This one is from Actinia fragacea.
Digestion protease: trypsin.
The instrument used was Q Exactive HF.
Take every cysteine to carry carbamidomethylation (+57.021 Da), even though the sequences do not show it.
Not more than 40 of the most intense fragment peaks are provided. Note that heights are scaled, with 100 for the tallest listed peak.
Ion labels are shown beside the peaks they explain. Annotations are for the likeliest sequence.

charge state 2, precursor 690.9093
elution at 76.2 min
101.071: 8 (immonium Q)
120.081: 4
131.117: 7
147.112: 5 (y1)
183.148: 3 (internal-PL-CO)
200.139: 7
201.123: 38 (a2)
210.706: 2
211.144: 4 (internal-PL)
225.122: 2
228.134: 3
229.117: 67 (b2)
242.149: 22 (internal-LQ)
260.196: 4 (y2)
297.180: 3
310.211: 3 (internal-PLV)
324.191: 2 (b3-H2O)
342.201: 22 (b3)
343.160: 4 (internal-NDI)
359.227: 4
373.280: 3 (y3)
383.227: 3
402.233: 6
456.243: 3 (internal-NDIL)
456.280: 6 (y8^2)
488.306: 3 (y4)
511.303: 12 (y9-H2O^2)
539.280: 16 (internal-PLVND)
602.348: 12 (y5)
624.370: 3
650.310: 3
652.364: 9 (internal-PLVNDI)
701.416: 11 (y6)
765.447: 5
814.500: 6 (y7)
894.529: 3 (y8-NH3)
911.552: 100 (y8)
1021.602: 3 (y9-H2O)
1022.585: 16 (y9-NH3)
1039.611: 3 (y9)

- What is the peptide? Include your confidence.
  DLLQPLVNDILK
Match probability: 99%
Competing matches: none in contention

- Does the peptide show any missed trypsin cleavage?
  It has none.

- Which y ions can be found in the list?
  y1, y2, y3, y4, y5, y6, y7, y8 and y9.

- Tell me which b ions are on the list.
  b2 and b3.

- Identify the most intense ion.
  m/z 911.552 is due to y8, that is, the last 8 residues (PLVNDILK), charge 1+.